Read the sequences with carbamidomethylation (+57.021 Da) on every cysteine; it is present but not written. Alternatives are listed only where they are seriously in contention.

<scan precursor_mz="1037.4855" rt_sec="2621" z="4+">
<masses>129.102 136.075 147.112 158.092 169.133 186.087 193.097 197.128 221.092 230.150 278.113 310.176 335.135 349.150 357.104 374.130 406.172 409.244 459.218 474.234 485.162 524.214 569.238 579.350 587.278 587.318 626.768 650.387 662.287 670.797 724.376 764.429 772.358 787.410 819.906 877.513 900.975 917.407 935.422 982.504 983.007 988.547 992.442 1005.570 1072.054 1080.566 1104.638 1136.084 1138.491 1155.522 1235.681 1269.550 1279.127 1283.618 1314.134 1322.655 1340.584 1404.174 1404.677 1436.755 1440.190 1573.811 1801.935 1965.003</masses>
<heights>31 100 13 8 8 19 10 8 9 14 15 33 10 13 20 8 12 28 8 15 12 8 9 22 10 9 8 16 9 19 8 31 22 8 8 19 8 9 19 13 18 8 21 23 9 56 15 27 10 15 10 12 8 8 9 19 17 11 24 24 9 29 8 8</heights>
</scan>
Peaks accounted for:
ion	m/z
y1-H2O	129.10
Y immonium	136.08
y1	147.11
internal GQ-CO	158.09
internal PV-CO	169.13
internal GQ	186.09
internal YG-CO	193.10
internal PV	197.13
internal YG	221.09
b2	230.15
internal YN	278.11
y2	310.18
internal GYN	335.14
internal GQY	349.15
internal SNGD	374.13
internal GQYG	406.17
y3	409.24
b4	459.22
internal PVYN	474.23
y5	579.35
b6	587.28
internal PVYNI	587.32
b12-NH3++	626.77
y6	650.39
b13-NH3++	662.29
b13++	670.80
internal PVYNIH	724.38
y7	764.43
b8	772.36
y14++	787.41
y8	877.51
y16++	900.98
b9-H2O	917.41
b9	935.42
y17++	982.50
y17++ 13C	983.01
y9-NH3	988.55
b10	992.44
y9	1005.57
y19-NH3++	1072.05
y19++	1080.57
y10	1104.64
y20++	1136.08
y11	1235.68
b12	1269.55
y23++	1279.13
y24-NH3++	1314.13
y24++	1322.66
b13	1340.58
y25++	1404.17
y25++ 13C	1404.68
y13	1436.76
y14	1573.81
Suggested sequence: TKNDGAGQYGYNAYSNGDQ[-17.0265]PVYNIHNSMVQLNAGIVYK - 45% / TKNDGAGQYGYNAYSN[-17.0265]GDQPVYNIHNSMVQLNAGIVYK - 30% / none of these - 25%
The peaks do not settle the modification site.

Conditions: Species: Prevotella intermedia ATCC 25611 = DSM 20706. Conditions of this sample: strain: ATCC 25611. Digestion was done with trypsin. The spectra were recorded on Orbitrap Fusion Lumos.